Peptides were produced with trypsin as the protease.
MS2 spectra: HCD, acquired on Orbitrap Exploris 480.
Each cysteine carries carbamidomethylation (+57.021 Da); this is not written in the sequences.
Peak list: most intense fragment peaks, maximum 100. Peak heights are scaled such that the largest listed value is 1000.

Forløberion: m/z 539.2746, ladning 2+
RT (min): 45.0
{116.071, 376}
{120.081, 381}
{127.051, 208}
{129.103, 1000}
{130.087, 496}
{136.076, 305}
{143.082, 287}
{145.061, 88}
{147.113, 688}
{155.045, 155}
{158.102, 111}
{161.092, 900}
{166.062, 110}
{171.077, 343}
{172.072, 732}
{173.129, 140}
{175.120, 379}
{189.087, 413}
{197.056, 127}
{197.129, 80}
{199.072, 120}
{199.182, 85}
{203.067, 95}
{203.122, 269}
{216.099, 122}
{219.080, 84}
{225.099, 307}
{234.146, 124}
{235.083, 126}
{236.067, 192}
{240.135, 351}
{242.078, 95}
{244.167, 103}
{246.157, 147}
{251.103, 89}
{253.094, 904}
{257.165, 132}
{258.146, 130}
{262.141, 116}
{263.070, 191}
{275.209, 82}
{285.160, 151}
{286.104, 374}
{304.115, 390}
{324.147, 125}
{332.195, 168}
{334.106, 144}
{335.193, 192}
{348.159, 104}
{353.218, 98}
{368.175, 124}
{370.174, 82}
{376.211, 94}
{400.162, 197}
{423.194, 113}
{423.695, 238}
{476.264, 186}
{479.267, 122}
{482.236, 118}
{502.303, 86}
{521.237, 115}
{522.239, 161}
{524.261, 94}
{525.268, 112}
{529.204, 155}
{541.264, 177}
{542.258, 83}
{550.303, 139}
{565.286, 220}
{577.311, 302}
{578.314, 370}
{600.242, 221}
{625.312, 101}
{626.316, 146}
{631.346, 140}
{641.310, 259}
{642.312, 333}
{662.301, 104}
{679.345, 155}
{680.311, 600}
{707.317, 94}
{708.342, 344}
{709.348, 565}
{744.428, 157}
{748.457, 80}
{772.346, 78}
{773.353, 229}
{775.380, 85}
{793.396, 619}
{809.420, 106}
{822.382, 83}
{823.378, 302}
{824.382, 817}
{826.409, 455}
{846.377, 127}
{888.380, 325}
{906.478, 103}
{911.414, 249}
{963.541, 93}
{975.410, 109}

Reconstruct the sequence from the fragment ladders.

Neutral mass 1076.535 Da (precursor m/z 539.2746, 2+).

The y series goes from the C-terminus, and its starting value is water plus a proton (19.018):
y1 147.113: +128.095 = K
y2 234.146: +87.033 = S
y3 335.193: +101.047 = T
y5 565.286: +230.093 = a gap consistent with E + T, or M + V
y6 680.311: +115.025 = D
y7 793.396: +113.085 = L/I
y8 906.478: +113.082 = L/I
From the last y ion up to MH+: 171.06 = a gap consistent with G + N

Partial sequence: (171.06 Da)LLD(230.093 Da)TSK. Each L may be isoleucine.

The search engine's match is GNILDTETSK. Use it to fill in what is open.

- GN: calculated 171.064, observed 171.06
- TE: calculated 230.090, observed 230.093
Whole peptide: calculated 1076.535 Da, measured 1076.535.

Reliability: 99%
Peak assignments: y1-H2O+ 129.103, y1-NH3+ 130.087, y1+ 147.113, b2-NH3+ 155.045, b2+ 172.072, y2+ 234.146, a3+ 257.165, y3+ 335.193, y5+ 565.286, y6-H2O+ 662.301, y6+ 680.311, y7-H2O+ 775.380, y7+ 793.396, y8+ 906.478
Another precursor seems to contribute: DHFEAFGQK, 2+, precursor 539.75. Ions: b2+ 253.094, y3+ 332.195, b3+ 400.162, b4+ 529.204, y5+ 550.303, b5+ 600.242, y6+ 679.345, y7+ 826.409